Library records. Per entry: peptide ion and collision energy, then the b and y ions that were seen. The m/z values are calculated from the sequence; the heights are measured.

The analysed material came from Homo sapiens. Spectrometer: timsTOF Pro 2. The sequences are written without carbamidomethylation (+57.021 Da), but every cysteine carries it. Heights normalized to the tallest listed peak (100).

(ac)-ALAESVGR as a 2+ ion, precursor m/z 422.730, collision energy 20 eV
547.283   100 [y5]
418.241   25 [y4]
232.140   22 [y2]
427.219   16 [b4]
613.319   13 [b6]
298.176   12 [b3]
514.251   8 [b5]
331.209   8 [y3]

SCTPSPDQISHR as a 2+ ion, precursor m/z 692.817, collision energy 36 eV
399.210   100 [y3]
1036.517   85 [y9]
312.178   83 [y2]
1137.565   79 [y10]
939.464   72 [y8]
755.379   70 [y6]
852.432   54 [y7]
640.353   42 [y5]
512.294   40 [y4]
248.070   35 [b2]

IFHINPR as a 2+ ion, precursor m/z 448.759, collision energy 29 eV
499.299   100 [y4]
386.215   90 [y3]
636.358   64 [y5]
783.426   38 [y6]
398.219   37 [b3]
272.172   28 [y2]

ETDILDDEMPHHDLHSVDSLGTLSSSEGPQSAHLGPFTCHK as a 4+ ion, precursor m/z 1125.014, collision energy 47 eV
931.389   100 [b8]
346.124   96 [b3]
1099.518   82 [y21 2+]
846.393   57 [y7]
768.872   53 [y14 2+]
1096.536   47 [y9]
1020.484   43 [y19 2+]
1062.430   40 [b9]
959.477   24 [y8]

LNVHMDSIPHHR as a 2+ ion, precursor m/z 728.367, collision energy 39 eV
746.406   100 [y6]
464.262   99 [b4]
595.302   63 [b5]
861.433   63 [y7]
1129.532   60 [y9]
797.361   55 [b7]
449.237   54 [y3]
710.329   45 [b6]
546.290   45 [y4]
659.374   42 [y5]
992.473   30 [y8]
1228.600   23 [y10]

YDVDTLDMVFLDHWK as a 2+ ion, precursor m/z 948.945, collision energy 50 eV
594.241   100 [b5]
378.166   91 [b3]
470.251   84 [y3]
1190.566   84 [y9]
944.499   82 [y7]
953.392   82 [b8]
333.192   80 [y2]
1404.698   76 [y11]
698.362   75 [y5]
1519.725   75 [y12]
585.278   72 [y4]
1303.650   63 [y10]
1075.539   44 [y8]
845.430   11 [y6]

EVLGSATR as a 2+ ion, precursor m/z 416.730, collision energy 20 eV
491.257   100 [y5]
604.341   45 [y6]
347.204   35 [y3]
229.118   31 [b2]
434.236   31 [y4]

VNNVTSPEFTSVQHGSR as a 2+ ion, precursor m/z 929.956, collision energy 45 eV
427.230   100 [b4]
328.162   79 [b3]
528.278   75 [b5]
615.310   72 [b6]
683.358   71 [y6]
1432.682   69 [y13]
456.231   57 [y4]
770.390   42 [y7]
1244.602   41 [y11]
871.438   40 [y8]
1018.506   38 [y9]
988.473   33 [b9]
1147.549   6 [y10]

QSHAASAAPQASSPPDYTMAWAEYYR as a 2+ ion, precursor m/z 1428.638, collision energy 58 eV
1194.550   100 [b13]
724.337   94 [b8]
424.194   69 [b4]
653.300   67 [b7]
501.246   66 [y3]
1353.593   63 [y10]
701.325   45 [y5]
1020.486   38 [b11]
495.231   37 [b5]
887.405   35 [y6]

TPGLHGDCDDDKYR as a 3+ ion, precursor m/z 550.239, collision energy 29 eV
640.752   100 [y10 2+]
725.804   66 [y12 2+]
774.331   66 [y13 2+]
696.331   46 [y5]
466.277   45 [y3]
581.304   44 [y4]
543.711   36 [y8 2+]
534.706   35 [b10 2+]
338.182   35 [y2]
348.669   31 [y5 2+]
1143.437   30 [y9]
486.198   29 [y7 2+]
697.294   26 [y11 2+]
406.183   24 [y6 2+]
811.358   23 [y6]
572.222   21 [y9 2+]
1086.416   19 [y8]
838.351   17 [b8]
563.294   15 [b6]
1068.405   15 [b10]
953.378   13 [b9]
369.213   13 [b4]
592.220   12 [b11 2+]
1183.432   12 [b11]
678.321   10 [b7]
1280.496   9 [y10]
971.389   3 [y7]